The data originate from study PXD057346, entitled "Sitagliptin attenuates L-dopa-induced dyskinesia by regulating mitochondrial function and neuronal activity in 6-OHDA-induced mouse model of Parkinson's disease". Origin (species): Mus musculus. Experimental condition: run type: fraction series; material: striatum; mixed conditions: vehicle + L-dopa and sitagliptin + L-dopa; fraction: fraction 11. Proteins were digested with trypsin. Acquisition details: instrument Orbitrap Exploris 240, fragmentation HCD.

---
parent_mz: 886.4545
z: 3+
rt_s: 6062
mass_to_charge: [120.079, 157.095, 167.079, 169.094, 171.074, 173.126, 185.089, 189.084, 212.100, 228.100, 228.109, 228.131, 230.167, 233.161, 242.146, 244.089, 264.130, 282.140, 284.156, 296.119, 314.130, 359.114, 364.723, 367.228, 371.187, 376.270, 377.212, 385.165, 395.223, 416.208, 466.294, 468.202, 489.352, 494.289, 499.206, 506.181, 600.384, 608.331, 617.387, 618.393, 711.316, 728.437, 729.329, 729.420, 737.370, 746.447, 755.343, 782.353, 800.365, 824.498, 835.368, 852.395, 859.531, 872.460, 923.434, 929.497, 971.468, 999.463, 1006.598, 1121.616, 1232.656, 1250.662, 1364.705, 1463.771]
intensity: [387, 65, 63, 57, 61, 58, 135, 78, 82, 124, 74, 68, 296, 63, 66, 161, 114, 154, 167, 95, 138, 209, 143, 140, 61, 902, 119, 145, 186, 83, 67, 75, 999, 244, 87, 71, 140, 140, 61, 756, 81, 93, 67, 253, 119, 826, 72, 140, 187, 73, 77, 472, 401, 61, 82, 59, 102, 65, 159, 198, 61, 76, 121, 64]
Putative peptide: TSINPSEAPPSIVNEDFLQELK(tmt)
Confidence: 99%
Chemical formula: C115[13C]4H190N27[15N]O40
Theoretical neutral mass: 2656.3799 Da
Mass error: -14.4 ppm
Explained intensity: 83%
Bonds covered: 14 of 21
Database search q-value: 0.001
Neutral mass: 2656.342 Da
Order not shown by the fragments: T1-S2, I3-N4, P5-E7, P9-I12
Annotation: 489.352 -> y2, 376.270 -> y1, 746.447 -> y4, 618.393 -> y3, 859.531 -> y5, 120.079 -> immonium F, 230.167 -> cleaved tag, 729.420 -> y4-17, 494.289 -> int. PPSIV, 359.114 -> int. NED, 1121.616 -> y7, 800.365 -> b8, 395.223 -> int. PPSI, 284.156 -> b3-18, 244.089 -> int. NE, 1006.598 -> y6, 282.140 -> int. PPS, 385.165 -> int. PSEA, 364.723 -> y4-18(2+), 608.331 -> int. PPSIVN, 782.353 -> b8-18, 600.384 -> y3-18, 314.130 -> int. PSE, 185.089 -> int. PS, 1364.705 -> y9, 264.130 -> int. PPS-18, 296.119 -> int. PSE-18, 728.437 -> y4-18, 416.208 -> b4, 212.100 -> int. NP, 711.316 -> b7-18, 189.084 -> b2, 1250.662 -> y8, 506.181 -> int. NEDF, 228.131 -> int. IN, 729.329 -> b7, 242.146 -> int. LQ, 157.095 -> int. PS-28, 1463.771 -> y10, 167.079 -> int. PS-18, 171.074 -> b2-18, 872.460 -> y13-17(2+), 371.187 -> int. LQE, 1232.656 -> y8-18, 929.497 -> y14(2+), 169.094 -> int. AP